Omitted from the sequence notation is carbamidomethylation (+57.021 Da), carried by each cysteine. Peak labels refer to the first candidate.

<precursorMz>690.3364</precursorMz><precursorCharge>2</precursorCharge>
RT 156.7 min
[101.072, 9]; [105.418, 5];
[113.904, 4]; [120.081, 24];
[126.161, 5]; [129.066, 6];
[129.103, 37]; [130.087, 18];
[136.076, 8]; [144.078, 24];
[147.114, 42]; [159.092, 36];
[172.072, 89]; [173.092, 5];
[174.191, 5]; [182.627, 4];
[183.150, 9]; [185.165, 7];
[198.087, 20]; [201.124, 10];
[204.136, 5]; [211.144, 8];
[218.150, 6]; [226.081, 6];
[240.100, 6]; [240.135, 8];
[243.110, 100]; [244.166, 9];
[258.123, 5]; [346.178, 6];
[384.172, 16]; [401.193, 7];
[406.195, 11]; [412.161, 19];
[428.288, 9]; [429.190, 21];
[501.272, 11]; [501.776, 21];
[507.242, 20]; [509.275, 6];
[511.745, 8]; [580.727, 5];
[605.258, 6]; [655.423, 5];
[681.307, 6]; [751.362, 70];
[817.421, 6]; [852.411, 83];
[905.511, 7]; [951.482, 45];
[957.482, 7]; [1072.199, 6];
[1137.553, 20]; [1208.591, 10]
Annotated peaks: 147.114 -> y1, 406.195 -> y4, 507.242 -> y5, 751.362 -> y7, 852.411 -> y8, 951.482 -> y9, 1137.553 -> y10, 1208.591 -> y11, 172.072 -> b1, 243.110 -> b2, 429.190 -> b3, 129.103 -> y1-H2O, 130.087 -> y1-NH3, 226.081 -> b2-NH3, 412.161 -> b3-NH3, 144.078 -> a1, 401.193 -> a3, 201.124 -> int(VT), 258.123 -> int(AW), 346.178 -> int(TPF), 605.258 -> int(PFTSGD), 101.072 -> Imm-Q, 120.081 -> Imm-F, 159.092 -> Imm-W
Leading candidate: (carb)-QAWVTPFTSGDK (99%)
Modified residues: carbamylation on the N-terminus; Molecular formula: C62H90N16O20; Matched intensity: 75%; Bond coverage: 8 of 11; Source protein: Short-chain specific acyl-CoA dehydrogenase, mitochondrial (ACADS, P16219); Location: 137-148; Taxon: Homo sapiens

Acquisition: The sample was sourced from Homo sapiens. Sample details: method: Q Exactive, LC-MS/MS. The enzyme used for digestion was trypsin. The method of fragmentation was HCD.